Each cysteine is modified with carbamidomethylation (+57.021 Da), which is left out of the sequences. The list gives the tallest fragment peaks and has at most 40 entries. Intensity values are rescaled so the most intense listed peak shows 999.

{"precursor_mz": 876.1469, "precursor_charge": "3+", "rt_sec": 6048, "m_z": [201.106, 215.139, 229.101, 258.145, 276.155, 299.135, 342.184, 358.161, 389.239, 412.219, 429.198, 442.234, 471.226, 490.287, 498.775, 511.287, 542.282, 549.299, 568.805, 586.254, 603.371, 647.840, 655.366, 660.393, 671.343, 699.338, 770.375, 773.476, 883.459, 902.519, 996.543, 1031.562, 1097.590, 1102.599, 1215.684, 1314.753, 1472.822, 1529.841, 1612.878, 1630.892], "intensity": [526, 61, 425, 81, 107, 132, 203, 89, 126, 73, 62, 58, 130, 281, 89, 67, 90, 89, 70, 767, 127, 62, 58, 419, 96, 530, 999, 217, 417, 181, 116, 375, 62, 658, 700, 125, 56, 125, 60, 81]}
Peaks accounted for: y_2 (276.155), y_3 (389.239), y_4 (490.287), y_5 (603.371), y_6 (660.393), y_7 (773.476), y_8 (902.519), y_9 (1031.562), y_10 (1102.599), y_11 (1215.684), y_12 (1314.753), y_14 (1472.822), y_15 (1529.841), y_16 (1630.892), b_2 (229.101), b_3 (342.184), b_4 (471.226), b_5 (586.254), b_6 (699.338), b_7 (770.375), b_8 (883.459), b_9 (996.543), b_10 (1097.590), y_2-H2O (258.145), y_16-H2O (1612.878), a_2 (201.106), a_6 (671.343), int LT (215.139), int LED (358.161), int EDIA (429.198)
Candidate peptides: {"(+26.02)-AMLEDIAILTGGTVIAEEIGLTLEK": "probable, 85%"}
Calculated mass: 2625.4187 Da
Precursor mass error: +0.1 ppm
Bonds covered: 21 of 24
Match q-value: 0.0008
Protein match: Chaperonin GroEL (groEL, Q0KDR7)
Protein positions: 287-311
Species: Cupriavidus necator
Neutral mass: 2625.419 Da
Order not fixed by the main ion series: A1-M2, G12-T13, E24-K25

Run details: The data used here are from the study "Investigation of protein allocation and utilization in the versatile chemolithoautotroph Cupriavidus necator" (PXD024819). Derived from Cupriavidus necator H16. Experimental condition: strain: H16 (DSM 428); genome: GCA_000009285.2; material: whole cells; setting: chemostat steady state; medium: minimal medium, ammonium limitation (fructose carbon source); dilution rate: 0.20 per hour. The proteins were cleaved with trypsin. Data were collected with HCD fragmentation on Q Exactive HF.